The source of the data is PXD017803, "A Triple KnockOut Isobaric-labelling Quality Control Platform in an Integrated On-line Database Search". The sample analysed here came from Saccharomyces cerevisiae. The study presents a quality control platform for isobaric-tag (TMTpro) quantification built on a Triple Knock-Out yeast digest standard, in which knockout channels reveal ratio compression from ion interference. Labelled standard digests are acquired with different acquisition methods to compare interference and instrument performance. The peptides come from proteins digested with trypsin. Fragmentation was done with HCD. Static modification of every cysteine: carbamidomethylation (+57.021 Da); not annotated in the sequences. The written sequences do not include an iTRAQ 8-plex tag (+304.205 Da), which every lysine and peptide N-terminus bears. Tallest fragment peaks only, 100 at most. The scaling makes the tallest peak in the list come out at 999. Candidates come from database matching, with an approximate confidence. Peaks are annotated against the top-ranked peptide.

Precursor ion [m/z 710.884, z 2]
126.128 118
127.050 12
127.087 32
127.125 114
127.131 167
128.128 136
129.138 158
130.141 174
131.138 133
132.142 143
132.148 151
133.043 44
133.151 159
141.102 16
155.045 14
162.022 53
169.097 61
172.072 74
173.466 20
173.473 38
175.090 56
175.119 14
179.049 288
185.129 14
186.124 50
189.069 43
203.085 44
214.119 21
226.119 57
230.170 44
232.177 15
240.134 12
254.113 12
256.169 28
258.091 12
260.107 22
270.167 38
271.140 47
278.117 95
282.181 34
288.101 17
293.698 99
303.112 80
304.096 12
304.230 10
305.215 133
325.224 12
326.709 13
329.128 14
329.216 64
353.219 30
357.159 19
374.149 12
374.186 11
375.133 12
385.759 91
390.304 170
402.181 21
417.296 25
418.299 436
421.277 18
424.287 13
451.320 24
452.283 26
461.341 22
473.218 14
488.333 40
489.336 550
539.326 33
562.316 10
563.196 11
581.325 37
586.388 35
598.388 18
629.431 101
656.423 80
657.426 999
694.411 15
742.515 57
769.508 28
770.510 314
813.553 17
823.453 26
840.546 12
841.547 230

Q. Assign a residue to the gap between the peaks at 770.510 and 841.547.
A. A residue mass of 71.037, that of alanine (A), matches the observed gap of 71.037.

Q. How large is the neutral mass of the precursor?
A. 1419.753 Da. Working: subtract the proton mass 1.00728 from the m/z, then multiply by 2.

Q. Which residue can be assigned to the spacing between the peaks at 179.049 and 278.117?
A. Subtraction gives 99.068, which matches the residue mass of valine (V) (99.068).

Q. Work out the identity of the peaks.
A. [(133.043, "imm. C(cam)"), (141.102, "internal-AP-CO"), (169.097, "internal-AP"), (172.072, "internal-GN"), (175.090, "internal-AM-CO"), (179.049, "y1"), (185.129, "internal-AL"), (186.124, "internal-NV-CO"), (189.069, "internal-MG"), (203.085, "internal-AM"), (214.119, "internal-NV"), (240.134, "internal-APA"), (256.169, "internal-ALA"), (260.107, "y2-H2O"), (271.140, "internal-GNV"), (278.117, "y2"), (282.181, "internal-PAL"), (303.112, "internal-MGN"), (305.215, "cleaved tag"), (353.219, "internal-APAL"), (374.149, "y3-H2O"), (375.133, "y3-NH3"), (390.304, "a1"), (402.181, "internal-MGNV"), (418.299, "b1"), (461.341, "a2"), (489.336, "b2"), (563.196, "y5-NH3"), (586.388, "b3"), (629.431, "a4"), (657.426, "b4"), (742.515, "a5"), (770.510, "b5"), (813.553, "a6"), (841.547, "b6")]

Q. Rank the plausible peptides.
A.
1. IAPALAMGNVC, probability 99%